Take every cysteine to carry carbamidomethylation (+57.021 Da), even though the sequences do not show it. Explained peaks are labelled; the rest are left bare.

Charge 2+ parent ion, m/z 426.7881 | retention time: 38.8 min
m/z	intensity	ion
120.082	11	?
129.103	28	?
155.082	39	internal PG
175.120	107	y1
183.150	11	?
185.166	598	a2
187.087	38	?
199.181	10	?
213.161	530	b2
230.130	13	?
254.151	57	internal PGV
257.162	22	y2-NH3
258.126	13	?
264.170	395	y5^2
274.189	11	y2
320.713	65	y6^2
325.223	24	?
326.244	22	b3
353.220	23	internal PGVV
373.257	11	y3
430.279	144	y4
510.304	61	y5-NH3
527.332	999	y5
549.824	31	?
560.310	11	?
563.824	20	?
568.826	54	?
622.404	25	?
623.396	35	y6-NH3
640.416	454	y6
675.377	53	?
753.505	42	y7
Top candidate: VILPGVVR [99%]
Formula: C40H73N11O9
Theoretical neutral mass: 851.5593 Da
Bond coverage: 7 of 7
Source protein: Branched-chain-amino-acid aminotransferase, mitochondrial (BCAT2, O15382)
Protein positions: 291-298
Precursor neutral mass: 851.562 Da

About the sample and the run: Sample organism: Homo sapiens. Acquired with HCD fragmentation.